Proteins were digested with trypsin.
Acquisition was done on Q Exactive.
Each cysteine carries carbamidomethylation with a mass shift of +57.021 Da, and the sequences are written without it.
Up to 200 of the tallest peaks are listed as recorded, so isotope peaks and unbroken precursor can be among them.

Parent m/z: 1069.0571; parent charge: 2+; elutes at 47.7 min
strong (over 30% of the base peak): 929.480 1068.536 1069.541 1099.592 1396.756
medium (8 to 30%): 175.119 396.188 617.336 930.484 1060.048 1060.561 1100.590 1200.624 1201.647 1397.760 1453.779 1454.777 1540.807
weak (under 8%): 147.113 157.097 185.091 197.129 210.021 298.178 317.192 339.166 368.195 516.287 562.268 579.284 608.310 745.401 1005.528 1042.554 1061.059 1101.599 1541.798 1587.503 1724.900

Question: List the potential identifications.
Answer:
* QLGGGPSSGPVTGLPSGATGAAAAR	almost certain

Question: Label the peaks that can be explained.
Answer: int PS-CO = 157.10 | y1 = 175.12 | int PS = 185.09 | int PV = 197.13 | int PVT = 298.18 | y3 = 317.19 | b4-NH3 = 339.17 | b5-NH3 = 396.19 | y6 = 516.29 | b7-H2O = 579.28 | y7 = 617.34 | y9 = 745.40 | y11 = 929.48 | y11 iso1 = 930.48 | y12 = 1042.55 | precursor-H2O²⁺ = 1060.05 | y13 = 1099.59 | y13 iso1 = 1100.59 | y13 iso2 = 1101.60 | y14 = 1200.62 | y16 = 1396.76 | y16 iso1 = 1397.76 | y17 = 1453.78 | y17 iso1 = 1454.78 | y18 = 1540.81 | y18 iso1 = 1541.80 | y20 = 1724.90